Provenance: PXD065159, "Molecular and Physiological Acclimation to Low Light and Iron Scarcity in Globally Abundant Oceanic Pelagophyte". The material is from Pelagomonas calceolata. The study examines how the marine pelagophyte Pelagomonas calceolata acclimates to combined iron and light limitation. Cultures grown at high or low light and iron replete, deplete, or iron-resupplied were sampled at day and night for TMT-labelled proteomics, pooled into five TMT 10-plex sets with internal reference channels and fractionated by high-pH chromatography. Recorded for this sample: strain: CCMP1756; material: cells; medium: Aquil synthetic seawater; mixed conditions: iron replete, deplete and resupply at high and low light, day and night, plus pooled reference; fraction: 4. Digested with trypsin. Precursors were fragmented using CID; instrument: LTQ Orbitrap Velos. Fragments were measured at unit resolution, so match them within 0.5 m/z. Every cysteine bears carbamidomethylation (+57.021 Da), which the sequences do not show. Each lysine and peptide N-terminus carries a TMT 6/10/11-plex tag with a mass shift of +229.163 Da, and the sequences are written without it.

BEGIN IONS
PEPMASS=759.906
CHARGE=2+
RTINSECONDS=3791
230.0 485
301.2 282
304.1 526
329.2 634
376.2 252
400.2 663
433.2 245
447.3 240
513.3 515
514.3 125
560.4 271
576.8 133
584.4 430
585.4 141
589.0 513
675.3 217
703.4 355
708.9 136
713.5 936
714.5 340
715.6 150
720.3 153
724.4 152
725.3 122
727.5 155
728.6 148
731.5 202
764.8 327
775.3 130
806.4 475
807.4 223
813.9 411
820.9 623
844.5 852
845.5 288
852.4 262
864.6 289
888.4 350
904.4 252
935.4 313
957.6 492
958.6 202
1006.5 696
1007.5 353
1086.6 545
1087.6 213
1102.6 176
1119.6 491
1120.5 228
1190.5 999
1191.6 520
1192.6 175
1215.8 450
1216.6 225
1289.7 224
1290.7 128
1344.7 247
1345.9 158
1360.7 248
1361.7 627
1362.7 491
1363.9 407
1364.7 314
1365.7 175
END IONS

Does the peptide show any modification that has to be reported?
No reportable modification.

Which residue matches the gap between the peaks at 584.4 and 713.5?
For a gap of 129.1, the match is glutamate (E), with residue mass 129.0.

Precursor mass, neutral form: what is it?
Applying (m/z − 1.00728) × 2 yields 1517.797 Da.

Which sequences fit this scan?
VALAEMIEEER - confident

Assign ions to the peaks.
y2 = 304.1; y3 = 433.2; y5 = 675.3; y6 = 806.4; y7 = 935.4; y8 = 1006.5; y9 = 1119.6; y9^2 = 560.4; y10 = 1190.5; b1 = 329.2; b2 = 400.2; b3 = 513.3; b4 = 584.4; b5 = 713.5; b6 = 844.5; b7 = 957.6; b8 = 1086.6; b9 = 1215.8; b10 = 1344.7; y9-17 = 1102.6; a1 = 301.2; b3 isotope = 514.3; b4 isotope = 585.4; b5 isotope = 714.5; y6 isotope = 807.4; b6 isotope = 845.5; b7 isotope = 958.6; y8 isotope = 1007.5; b8 isotope = 1087.6; y9 isotope = 1120.5; y10 isotope = 1191.6; b9 isotope = 1216.6; b10 isotope = 1345.9

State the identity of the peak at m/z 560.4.
m/z 560.4, ion y9^2, the last 9 residues (LAEMIEEER), charge 2+.

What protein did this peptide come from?
PWI domain-containing protein (PECAL_1P16370, A0A8J2S8C3), residues 62 to 72 (not unique: other genes encoding it, 1).